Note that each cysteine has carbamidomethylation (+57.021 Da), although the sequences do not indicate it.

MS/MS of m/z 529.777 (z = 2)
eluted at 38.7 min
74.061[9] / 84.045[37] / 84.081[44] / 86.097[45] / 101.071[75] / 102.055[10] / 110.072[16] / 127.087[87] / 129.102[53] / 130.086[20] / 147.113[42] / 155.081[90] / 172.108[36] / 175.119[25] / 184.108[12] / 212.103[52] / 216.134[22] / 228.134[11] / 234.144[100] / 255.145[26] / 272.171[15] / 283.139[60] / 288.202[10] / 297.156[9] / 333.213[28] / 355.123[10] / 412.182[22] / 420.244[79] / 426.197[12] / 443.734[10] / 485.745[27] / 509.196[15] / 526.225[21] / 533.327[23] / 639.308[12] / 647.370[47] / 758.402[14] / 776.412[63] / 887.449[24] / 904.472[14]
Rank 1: [Delta:H(2)C(2)]-AGQENISVSK
Confidence: 90%
Alternative assignments: none close
Mods: an acetaldehyde adduct on the N-terminus
Matched intensity: 83%
Backbone bonds with an ion: 8 of 9
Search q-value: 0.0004
Species: Mus musculus
Neutral mass: 1057.539 Da
Order not shown by the fragments: A1-G2
What each peak is: 84.045 -> Imm-E-H2O; 84.081 -> Imm-K-NH3; 86.097 -> Imm-L/I; 101.071 -> Imm-Q; 102.055 -> Imm-E; 127.087 -> a2; 129.102 -> y1-H2O; 130.086 -> y1-NH3; 147.113 -> y1; 155.081 -> b2; 216.134 -> y2-H2O; 228.134 -> int. NI; 234.144 -> y2; 255.145 -> a3; 283.139 -> b3; 333.213 -> y3; 412.182 -> b4; 420.244 -> y4; 443.734 -> y8-H2O²⁺; 509.196 -> b5-NH3; 526.225 -> b5; 533.327 -> y5; 639.308 -> b6; 647.370 -> y6; 758.402 -> y7-H2O; 776.412 -> y7; 887.449 -> y8-NH3; 904.472 -> y8

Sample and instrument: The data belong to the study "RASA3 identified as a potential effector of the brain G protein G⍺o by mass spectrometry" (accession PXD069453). Source species: Mus musculus. The sample: material: whole brain lysate immunoprecipitate; treatment: anti-Gαo IP, GTPγS; dose: 100 µM nucleotide; extract: gel plug in-gel tryptic digest. Enzyme: trypsin. Which instrument and fragmentation? Q Exactive Plus and HCD.